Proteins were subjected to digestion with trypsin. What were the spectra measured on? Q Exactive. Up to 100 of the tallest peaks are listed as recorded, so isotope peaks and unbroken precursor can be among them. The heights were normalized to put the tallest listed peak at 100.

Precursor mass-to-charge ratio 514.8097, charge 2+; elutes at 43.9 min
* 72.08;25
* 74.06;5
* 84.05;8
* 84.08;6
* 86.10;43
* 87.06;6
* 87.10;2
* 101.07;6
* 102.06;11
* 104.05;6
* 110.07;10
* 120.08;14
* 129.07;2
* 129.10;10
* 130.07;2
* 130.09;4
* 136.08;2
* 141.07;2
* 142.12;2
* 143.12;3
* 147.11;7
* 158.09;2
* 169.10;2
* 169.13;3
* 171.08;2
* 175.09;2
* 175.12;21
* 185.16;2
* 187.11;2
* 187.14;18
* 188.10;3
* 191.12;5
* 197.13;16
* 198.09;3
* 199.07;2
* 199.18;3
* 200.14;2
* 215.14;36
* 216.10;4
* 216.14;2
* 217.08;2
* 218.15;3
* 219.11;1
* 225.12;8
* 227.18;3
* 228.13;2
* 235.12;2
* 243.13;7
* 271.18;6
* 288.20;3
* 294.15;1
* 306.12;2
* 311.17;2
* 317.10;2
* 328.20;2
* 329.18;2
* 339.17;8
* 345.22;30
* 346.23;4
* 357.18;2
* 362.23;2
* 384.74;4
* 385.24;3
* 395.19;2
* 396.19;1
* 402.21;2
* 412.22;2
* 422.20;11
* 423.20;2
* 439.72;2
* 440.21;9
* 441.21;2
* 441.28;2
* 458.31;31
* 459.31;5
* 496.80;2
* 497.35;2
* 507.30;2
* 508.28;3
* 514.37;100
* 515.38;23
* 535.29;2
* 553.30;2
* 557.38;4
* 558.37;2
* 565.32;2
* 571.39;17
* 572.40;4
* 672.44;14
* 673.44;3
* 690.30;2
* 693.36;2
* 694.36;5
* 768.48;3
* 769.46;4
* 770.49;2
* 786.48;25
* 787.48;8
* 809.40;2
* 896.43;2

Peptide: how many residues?
9 residues.

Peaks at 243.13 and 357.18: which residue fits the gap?
The two peaks differ by 114.05; this matches asparagine (N), residue mass 114.04.

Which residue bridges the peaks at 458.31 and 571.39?
Spacing 113.08 -> leucine or isoleucine (L/I), residue mass 113.08.

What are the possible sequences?
ELNTLIGIR
P(correct): 0.99

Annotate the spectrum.
74.06 [imm T], 84.05 [imm E-H2O], 86.10 [imm L/I], 87.06 [imm N], 87.10 [imm L/I iso1], 102.06 [a1+], 158.09 [y1-NH3+], 175.12 [y1+], 188.10 [internal-NT-CO], 198.09 [internal-NT-H2O], 199.18 [internal-LI-CO], 200.14 [internal-LN-CO], 215.14 [a2+], 216.10 [internal-NT], 216.14 [a2+ iso1], 225.12 [b2-H2O+], 227.18 [internal-LI], 228.13 [internal-LN], 243.13 [b2+], 271.18 [y2-NH3+], 288.20 [y2+], 328.20 [y3-NH3+], 329.18 [a3+], 339.17 [b3-H2O+], 345.22 [y3+], 346.23 [y3+ iso1], 357.18 [b3+], 384.74 [y7-H2O++], 385.24 [y7-H2O++ iso1], 440.21 [b4-H2O+], 441.21 [b4-H2O+ iso1], 441.28 [y4-NH3+], 458.31 [y4+], 459.31 [y4+ iso1], 553.30 [b5-H2O+], 571.39 [y5+], 572.40 [y5+ iso1], 672.44 [y6+], 673.44 [y6+ iso1], 768.48 [y7-H2O+], 769.46 [y7-NH3+], 786.48 [y7+], 787.48 [y7+ iso1]

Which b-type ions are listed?
b2 and b3.

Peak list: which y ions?
y1, y2, y3, y4, y5, y6 and y7.